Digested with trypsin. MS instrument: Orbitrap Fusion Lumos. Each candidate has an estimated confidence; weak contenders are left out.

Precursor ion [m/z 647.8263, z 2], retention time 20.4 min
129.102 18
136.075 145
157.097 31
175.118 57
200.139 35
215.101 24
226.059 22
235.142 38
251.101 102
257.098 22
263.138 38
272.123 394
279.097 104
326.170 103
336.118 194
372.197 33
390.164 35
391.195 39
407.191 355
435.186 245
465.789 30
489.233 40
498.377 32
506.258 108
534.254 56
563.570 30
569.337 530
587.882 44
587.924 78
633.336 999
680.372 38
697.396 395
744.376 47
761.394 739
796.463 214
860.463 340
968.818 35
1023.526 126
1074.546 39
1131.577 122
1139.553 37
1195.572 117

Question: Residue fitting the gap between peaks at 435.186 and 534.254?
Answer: The step is 99.068; valine (V) has residue mass 99.068 and matches it.

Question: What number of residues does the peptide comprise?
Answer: The peptide has 11 residues.

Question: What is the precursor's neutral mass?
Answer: 1293.638 Da, the result of (m/z minus 1.00728) times 2.

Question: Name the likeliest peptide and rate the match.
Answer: VGDYVQPM[+15.9949]TIR
Chance of being right: 0.99
Lower-ranked matches: none

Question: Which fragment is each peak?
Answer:
m/z 175.118: y1
m/z 633.336: y5
m/z 761.394: y6
m/z 860.463: y7
m/z 1023.526: y8
m/z 1195.572: y10
m/z 157.097: b2
m/z 272.123: b3
m/z 435.186: b4
m/z 534.254: b5
m/z 569.337: y5-CH4SO
m/z 697.396: y6-CH4SO
m/z 372.197: y6-H2O++
m/z 796.463: y7-CH4SO
m/z 1074.546: y9-CH4SO
m/z 1131.577: y10-CH4SO
m/z 129.102: a2
m/z 407.191: a4
m/z 506.258: a5
m/z 235.142: int YV-CO
m/z 251.101: int DY-CO
m/z 263.138: int YV
m/z 279.097: int DY
m/z 336.118: int GDY
m/z 391.195: int YVQ
m/z 136.075: Y immonium

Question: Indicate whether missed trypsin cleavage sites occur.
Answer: No missed cleavages.

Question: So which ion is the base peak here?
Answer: Ion: y5. m/z: 633.336. Corresponds to the last 5 residues (PMTIR), charge 1+.

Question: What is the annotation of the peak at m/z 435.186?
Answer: The ion observed at m/z 435.186 is b4. It represents the first 4 residues (VGDY), charge 1+.